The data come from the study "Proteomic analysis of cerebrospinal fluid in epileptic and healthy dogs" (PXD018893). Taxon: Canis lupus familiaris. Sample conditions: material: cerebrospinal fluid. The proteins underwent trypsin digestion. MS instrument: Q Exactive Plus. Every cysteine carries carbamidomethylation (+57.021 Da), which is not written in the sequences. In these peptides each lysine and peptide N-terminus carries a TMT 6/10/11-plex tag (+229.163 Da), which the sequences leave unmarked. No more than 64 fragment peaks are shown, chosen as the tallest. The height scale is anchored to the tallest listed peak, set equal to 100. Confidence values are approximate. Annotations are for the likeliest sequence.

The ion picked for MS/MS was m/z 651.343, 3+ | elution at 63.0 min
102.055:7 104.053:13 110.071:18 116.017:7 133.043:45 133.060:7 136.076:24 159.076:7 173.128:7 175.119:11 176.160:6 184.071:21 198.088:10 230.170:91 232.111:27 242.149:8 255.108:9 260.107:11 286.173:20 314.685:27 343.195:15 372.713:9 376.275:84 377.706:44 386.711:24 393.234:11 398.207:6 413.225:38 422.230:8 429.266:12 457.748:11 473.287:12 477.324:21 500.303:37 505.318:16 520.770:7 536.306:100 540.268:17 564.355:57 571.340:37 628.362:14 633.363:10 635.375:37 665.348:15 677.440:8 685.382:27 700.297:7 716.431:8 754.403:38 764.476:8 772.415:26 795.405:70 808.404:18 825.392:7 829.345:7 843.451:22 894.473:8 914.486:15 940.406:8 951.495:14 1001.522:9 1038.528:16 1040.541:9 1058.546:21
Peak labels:
immonium C(cam): 133.043
int. SA: 159.076
intact tag: 230.170
int. VC-CO: 232.111
int. VC: 260.107
y1: 376.275
y4++: 398.207
b3: 429.266
b4: 500.303
y2: 536.306
b5: 571.340
b6: 628.362
y3: 635.375
b7: 685.382
b8-H2O: 754.403
b8: 772.415
y4: 795.405
b9: 843.451
y5: 894.473
b10: 914.486
y6: 951.495
b11: 1001.522
y7: 1038.528
b12-H2O: 1040.541
b12: 1058.546
Proposed peptide: AGAAAGGSAASGVCVCK
Chance of being right: 99%
Modifications: only the fixed ones
Calculated monoisotopic mass: 1951.0021 Da
Intensity explained: 57%
Cleavages seen: 14 of 16
Protein: Insulin-like growth factor-binding protein 7 (IGFBP7, A0A8I3P1V2)
Organism: Canis lupus
Observed mass: 1951.007 Da
Order not fixed by the main ion series: A1-A3
Probably mixed in: YM(ox)CENQDSISTK, 3+, precursor 650.65. Ions: y2 477.324, b2 540.268, y3 564.355, y4 677.440, b3 700.297, y5 764.476, b4 829.345